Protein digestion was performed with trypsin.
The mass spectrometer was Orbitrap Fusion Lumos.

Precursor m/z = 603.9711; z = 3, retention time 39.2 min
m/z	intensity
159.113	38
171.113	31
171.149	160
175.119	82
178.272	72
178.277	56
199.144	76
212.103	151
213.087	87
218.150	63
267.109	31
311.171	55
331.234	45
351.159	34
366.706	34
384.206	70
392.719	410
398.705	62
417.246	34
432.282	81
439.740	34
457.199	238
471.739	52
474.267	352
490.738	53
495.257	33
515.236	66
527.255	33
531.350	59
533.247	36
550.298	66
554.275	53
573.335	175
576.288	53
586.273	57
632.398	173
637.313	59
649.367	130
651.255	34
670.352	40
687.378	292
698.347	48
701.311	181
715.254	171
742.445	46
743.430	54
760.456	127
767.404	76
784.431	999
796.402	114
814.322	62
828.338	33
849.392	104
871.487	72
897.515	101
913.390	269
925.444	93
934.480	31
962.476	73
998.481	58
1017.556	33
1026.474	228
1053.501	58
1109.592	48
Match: VVAHM[Oxidation]M[Oxidation]PDLPNVGLER (very high)
Elemental formula: C77H128N22O24S2; Calculated monoisotopic mass: 1808.8913 Da; Error: +0.1 ppm; Intensity explained: 66%; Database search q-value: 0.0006
Assigned peaks: 175.12 -> y(1) | 417.25 -> y(3) | 474.27 -> y(4) | 573.34 -> y(5) | 687.38 -> y(6) | 784.43 -> y(7) | 392.72 -> y(7)^2 | 897.52 -> y(8) | 1109.59 -> y(10) | 199.14 -> b(2) | 554.28 -> b(5) | 701.31 -> b(6) | 351.16 -> b(6)^2 | 913.39 -> b(8) | 457.20 -> b(8)^2 | 1026.47 -> b(9) | 670.35 -> y(6)-17 | 767.40 -> y(7)-17 | 384.21 -> y(7)-17^2 | 637.31 -> b(6)-64 | 849.39 -> b(8)-64 | 962.48 -> b(9)-64 | 171.15 -> a(2) | 998.48 -> a(9) | 171.11 -> int(VA) | 212.10 -> int(PN) | 213.09 -> int(PD) | 311.17 -> int(PNV)